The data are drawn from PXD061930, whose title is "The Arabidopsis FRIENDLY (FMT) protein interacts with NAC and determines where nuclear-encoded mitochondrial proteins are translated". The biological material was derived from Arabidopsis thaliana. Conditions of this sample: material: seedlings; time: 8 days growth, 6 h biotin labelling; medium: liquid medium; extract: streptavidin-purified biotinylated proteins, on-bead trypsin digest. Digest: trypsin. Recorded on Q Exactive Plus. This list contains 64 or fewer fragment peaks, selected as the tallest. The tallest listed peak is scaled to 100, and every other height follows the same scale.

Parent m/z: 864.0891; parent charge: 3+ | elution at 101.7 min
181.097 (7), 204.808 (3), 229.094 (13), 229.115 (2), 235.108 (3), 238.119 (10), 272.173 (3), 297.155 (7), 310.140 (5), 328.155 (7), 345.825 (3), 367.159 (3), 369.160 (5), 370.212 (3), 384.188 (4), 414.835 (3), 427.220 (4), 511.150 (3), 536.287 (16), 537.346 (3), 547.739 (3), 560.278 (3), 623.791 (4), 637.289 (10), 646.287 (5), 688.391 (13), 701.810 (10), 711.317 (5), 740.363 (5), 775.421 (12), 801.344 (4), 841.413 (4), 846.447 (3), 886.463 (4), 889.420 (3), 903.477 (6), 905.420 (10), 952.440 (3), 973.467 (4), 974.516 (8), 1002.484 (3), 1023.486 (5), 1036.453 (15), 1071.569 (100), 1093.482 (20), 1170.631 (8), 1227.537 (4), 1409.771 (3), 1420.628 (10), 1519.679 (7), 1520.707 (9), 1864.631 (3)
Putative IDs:
* FSLSHSVM(ox)MGPTEVPAQSPETTIK (65%)
* FSLSHSVMM(ox)GPTEVPAQSPETTIK (25%)
The doubt is over which residue is modified.
Measured neutral mass: 2589.245 Da
What each peak is (top candidate):
b(2) 235.108
int PAQ 297.155
int PAQS 384.188
int PTEV 427.220
y(10)^2 536.287
b(12)-H2O^2 637.289
b(12)^2 646.287
y(6) 688.391
b(13)-H2O^2 701.810
y(7) 775.421
y(8) 903.477
b(8) 905.420
y(9) 974.516
b(9) 1036.453
y(10) 1071.569
b(10) 1093.482
y(11) 1170.631
b(13) 1420.628
b(14) 1519.679